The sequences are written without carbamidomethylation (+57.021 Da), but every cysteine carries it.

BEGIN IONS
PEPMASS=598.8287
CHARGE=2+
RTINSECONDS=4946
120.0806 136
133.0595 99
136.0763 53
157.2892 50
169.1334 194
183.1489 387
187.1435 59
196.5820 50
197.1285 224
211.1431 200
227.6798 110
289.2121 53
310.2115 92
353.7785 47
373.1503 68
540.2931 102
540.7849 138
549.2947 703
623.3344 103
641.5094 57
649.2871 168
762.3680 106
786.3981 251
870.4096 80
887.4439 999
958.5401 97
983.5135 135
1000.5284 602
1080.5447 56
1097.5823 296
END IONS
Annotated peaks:
y_1	133.0595
immonium Y	136.0763
a_2	169.1334
int(PI-CO)	183.1489
b_2	197.1285
int(PI)	211.1431
b_3	310.2115
y_5	623.3344
y_6	786.3981
y_7	887.4439
y_8	1000.5284
y_9-NH3	1080.5447
y_9	1097.5823
Peptide call: VPITYLELLN and a sodium ion in place of a proton (+21.982 Da), position not fixed by the fragments - 0.90
Organism: Homo sapiens
Observed mass: 1195.643 Da

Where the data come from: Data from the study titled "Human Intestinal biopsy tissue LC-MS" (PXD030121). The sample originates from Homo sapiens. Peptides were generated by digestion with trypsin. MS instrument: Orbitrap Exploris 480 | fragmentation: HCD.